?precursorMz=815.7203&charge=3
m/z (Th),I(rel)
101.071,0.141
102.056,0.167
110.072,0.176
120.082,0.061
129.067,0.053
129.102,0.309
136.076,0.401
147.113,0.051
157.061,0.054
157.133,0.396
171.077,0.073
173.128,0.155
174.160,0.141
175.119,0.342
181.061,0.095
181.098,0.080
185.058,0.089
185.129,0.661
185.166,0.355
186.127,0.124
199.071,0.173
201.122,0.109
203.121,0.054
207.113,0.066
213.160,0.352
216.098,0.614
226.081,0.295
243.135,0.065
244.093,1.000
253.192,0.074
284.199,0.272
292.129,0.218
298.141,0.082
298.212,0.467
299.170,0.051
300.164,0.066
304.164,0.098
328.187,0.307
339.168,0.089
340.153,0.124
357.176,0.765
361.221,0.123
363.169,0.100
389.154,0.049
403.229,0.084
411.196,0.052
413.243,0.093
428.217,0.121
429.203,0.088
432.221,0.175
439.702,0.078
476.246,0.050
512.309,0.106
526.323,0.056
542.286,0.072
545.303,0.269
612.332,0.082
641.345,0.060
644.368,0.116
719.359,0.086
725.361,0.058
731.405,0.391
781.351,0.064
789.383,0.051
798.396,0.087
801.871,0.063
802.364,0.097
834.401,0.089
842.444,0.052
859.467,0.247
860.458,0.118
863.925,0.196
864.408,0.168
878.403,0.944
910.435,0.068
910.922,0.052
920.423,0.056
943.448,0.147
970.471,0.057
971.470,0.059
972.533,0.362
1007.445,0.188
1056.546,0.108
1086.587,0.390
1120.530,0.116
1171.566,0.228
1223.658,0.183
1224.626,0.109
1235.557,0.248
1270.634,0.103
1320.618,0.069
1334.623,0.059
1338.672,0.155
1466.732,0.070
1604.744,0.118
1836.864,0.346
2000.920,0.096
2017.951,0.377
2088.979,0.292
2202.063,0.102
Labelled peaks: y1+ +R at 175.119, y2+ +E at 304.164, y3+ +Q at 432.221, y4+ +L at 545.303, y5+ +V at 644.368, y6+ +S at 731.405, y7+ +Q at 859.467, y8+ +L at 972.533, y9+ +N at 1086.587, y10+ +H at 1223.658, y10++ at 612.332, y11+ +D at 1338.672, y12+ +Q at 1466.732, y13++ +E at 798.396, y14++ +M at 863.925, y16+ +YQ at 2017.951, y17+ +A at 2088.979, y18+ +L at 2202.063, b2+ +NE at 244.093, b3+ +L at 357.176, b4+ +A at 428.217, y7-NH3+ at 842.444, y12-NH3++ at 725.361, y13-H2O++ at 789.383, y15-H2O+ at 1836.864, y16-NH3+ at 2000.920, b2-H2O+ at 226.081, b3-H2O+ at 339.168, b3-NH3+ at 340.153, a2+ at 216.098, int(LA-CO) at 157.133, int(LA) at 185.129, int(VL-CO) at 185.166, int(VL) at 213.160, int(EL) at 243.135, int(YQ) at 292.129, int(AYQ) at 363.169, immonium Q at 101.071, immonium E at 102.056, immonium H at 110.072, immonium Y at 136.076
Candidate: NELAYQMEQDHNLQSVLQER
Confidence: firm, 99%
Could also be: -
Molecular formula: C102H161N31O37S | Theoretical neutral mass: 2444.1390 Da | Explained intensity: 59% | Bonds covered: 17 of 19 | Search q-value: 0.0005 | Protein's organism: Rattus norvegicus | Observed mass: 2444.139 Da

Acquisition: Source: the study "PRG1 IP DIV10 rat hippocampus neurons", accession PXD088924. Source species: Rattus norvegicus. Sample conditions: material: primary hippocampal neurons, immunoprecipitate; time: 10 days in vitro. Proteolysis was carried out with trypsin. Instrument | Q Exactive HF-X. Fragment m/z values are singly charged equivalents where a charge could be assigned, and as recorded otherwise.